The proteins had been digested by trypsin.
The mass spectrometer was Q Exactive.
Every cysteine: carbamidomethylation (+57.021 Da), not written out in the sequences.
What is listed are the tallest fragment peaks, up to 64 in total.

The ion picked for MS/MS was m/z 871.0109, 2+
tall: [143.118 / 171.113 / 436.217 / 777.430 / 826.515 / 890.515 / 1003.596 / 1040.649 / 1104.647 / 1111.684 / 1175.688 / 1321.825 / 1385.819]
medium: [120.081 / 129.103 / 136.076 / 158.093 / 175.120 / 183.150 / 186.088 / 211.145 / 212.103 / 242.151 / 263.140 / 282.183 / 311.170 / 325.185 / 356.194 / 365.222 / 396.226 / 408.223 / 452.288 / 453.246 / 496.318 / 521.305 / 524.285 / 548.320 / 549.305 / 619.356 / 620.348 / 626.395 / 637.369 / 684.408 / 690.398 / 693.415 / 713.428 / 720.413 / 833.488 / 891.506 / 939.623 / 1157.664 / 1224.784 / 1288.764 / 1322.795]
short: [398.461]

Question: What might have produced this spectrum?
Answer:
- GIANPLATILSAAM(ox)LLR	firm

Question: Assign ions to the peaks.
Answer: {"175.12": "y1", "548.32": "y4", "619.36": "y5", "690.40": "y6", "777.43": "y7", "890.52": "y8", "1003.60": "y9", "1104.65": "y10", "1175.69": "y11", "1288.76": "y12", "1385.82": "y13", "693.42": "y13++", "171.11": "b2", "242.15": "b3", "356.19": "b4", "453.25": "b5", "637.37": "b7", "158.09": "y1-NH3", "713.43": "y7-CH4SO", "826.52": "y8-CH4SO", "1040.65": "y10-CH4SO", "1111.68": "y11-CH4SO", "1157.66": "y11-H2O", "1321.83": "y13-CH4SO", "684.41": "y13-H2O++", "436.22": "b5-NH3", "549.31": "b6-NH3", "620.35": "b7-NH3", "720.41": "b8-H2O", "833.49": "b9-H2O", "143.12": "a2", "183.15": "PL-CO internal", "186.09": "AN internal", "211.15": "PL internal", "212.10": "NP internal", "282.18": "PLA internal", "396.23": "IANP internal", "496.32": "PLATI internal"}

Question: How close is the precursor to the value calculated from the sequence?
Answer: The m/z calculates to 871.0057, so the error is +6.0 ppm.